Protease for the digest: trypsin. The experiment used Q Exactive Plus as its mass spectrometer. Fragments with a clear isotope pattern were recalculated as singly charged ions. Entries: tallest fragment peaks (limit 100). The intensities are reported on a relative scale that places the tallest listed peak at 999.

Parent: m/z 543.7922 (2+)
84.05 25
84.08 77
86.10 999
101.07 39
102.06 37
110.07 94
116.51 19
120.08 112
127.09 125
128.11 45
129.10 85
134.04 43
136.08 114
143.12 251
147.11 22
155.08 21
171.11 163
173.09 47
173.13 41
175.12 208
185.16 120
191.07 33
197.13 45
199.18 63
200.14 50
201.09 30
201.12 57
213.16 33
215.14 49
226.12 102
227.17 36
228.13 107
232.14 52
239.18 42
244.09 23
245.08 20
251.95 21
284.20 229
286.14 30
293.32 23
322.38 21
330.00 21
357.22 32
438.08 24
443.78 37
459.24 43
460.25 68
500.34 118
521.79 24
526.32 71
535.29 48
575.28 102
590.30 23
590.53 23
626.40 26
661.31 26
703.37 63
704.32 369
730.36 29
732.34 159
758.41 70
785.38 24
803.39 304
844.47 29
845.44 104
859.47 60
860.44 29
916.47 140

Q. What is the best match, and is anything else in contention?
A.
- GLLVEDVEGR (confidence 99%)

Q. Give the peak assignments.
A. immonium L/I (86.10), y6 (704.32), y7 (803.39), a2 (143.12), b3 (284.20), y1 (175.12), b2 (171.11), y8 (916.47), internal LV-CO (185.16), y5 (575.28), y4 (460.25), internal LL-CO (199.18), y2 (232.14), immonium E (102.06), internal LL (227.17), internal LV (213.16), internal VEG (286.14), immonium E-H2O (84.05), y7-H2O (785.38), internal ED (245.08)

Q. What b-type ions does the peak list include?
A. b2 and b3.

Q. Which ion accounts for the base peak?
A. Ion: immonium L/I. m/z: 86.10. Corresponds to the immonium ion of leucine or isoleucine.

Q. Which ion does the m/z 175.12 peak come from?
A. You are looking at y1 at m/z 175.12, which corresponds to the last residue (R), charge 1+.